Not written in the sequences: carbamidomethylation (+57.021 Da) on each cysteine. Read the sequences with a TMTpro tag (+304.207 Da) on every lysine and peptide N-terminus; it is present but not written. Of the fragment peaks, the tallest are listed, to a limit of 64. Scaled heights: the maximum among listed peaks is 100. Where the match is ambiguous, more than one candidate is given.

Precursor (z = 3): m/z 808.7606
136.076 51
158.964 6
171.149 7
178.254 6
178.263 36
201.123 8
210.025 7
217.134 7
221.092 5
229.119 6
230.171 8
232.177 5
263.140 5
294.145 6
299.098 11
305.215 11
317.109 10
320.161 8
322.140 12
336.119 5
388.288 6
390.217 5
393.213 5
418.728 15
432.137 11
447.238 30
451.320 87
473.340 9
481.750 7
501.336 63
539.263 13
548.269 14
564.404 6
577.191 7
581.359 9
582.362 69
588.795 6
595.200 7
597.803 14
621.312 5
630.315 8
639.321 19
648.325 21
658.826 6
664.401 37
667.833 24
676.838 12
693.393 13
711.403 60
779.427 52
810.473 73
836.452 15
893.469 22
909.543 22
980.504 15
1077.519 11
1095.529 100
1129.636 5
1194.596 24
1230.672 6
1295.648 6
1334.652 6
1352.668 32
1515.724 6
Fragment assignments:
mz,ion
451.320,y1 +K
582.362,y2 +M
711.403,y3 +E
810.473,y4 +V
909.543,y5 +V
1129.636,y7 +GY
1230.672,y8 +T
501.336,b2 +PV
664.401,b3 +Y
779.427,b4 +D
836.452,b5 +G
893.469,b6 +G
980.504,b7 +S
1095.529,b8 +D
1194.596,b9 +V
1295.648,b10 +T
1352.668,b11 +G
1515.724,b12 +Y
693.393,y3-H2O
1077.519,b8-H2O
1334.652,b11-H2O
473.340,a2
201.123,internal VT
221.092,internal GY
229.119,internal VE
263.140,internal VY
317.109,internal DGGS
320.161,internal GYV
322.140,internal TGY
336.119,internal YDG
136.076,Y immonium
305.215,intact tag
Likeliest peptide: PVYDGGSDVTGYVVEMK (confidence 0.99)
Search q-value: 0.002 | Protein match: Titin (Ttn, A2ASS6) | Taxon: Mus musculus

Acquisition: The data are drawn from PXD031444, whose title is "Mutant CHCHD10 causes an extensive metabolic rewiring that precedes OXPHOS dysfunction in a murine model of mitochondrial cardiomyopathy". Organism(s): Mus musculus. The sample: material: heart. The sample was digested using trypsin. Setup: Orbitrap Fusion Lumos, HCD.